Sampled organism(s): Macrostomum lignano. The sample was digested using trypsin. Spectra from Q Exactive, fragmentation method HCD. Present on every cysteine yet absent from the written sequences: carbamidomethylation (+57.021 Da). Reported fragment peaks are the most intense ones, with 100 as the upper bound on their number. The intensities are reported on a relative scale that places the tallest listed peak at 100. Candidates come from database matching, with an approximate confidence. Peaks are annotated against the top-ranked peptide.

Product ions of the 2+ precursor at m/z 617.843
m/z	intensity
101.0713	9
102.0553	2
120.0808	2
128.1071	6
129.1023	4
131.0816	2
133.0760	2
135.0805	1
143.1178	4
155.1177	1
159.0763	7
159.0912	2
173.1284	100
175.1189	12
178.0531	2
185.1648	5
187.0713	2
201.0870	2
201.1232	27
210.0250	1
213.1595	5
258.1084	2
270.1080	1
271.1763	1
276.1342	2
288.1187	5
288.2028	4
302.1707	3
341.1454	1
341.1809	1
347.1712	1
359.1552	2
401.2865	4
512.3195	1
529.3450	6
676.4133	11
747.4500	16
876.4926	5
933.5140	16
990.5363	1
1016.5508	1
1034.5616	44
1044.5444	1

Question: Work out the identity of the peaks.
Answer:
ion	m/z
y1	175.12
y2	288.20
y3	401.29
y4	529.35
y5	676.41
y6	747.45
y7	876.49
y8	933.51
y9	1034.56
b2	201.12
b3	302.17
y2-NH3	271.18
y4-NH3	512.32
y9-H2O	1016.55
b4-H2O	341.18
a2	173.13
internal-TG-CO	131.08
internal-TG	159.08
internal-GE	187.07
internal-EA	201.09
internal-GEA	258.11
internal-TGE-H2O	270.11
internal-FQ	276.13
internal-TGE	288.12
internal-AFQ	347.17
internal-TGEA	359.16
imm. Q	101.07
imm. E	102.06
imm. F	120.08

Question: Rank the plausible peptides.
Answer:
- TVTGEAFQLIR, 0.99

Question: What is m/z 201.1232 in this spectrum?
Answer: m/z 201.1232 = b2; the first 2 residues (TV), charge 1+.

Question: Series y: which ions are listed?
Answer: y1, y2, y3, y4, y5, y6, y7, y8 and y9.

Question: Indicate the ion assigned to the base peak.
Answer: The peak at m/z 173.1284 is the ion a2, which here means the first 2 residues (TV), charge 1+, minus CO.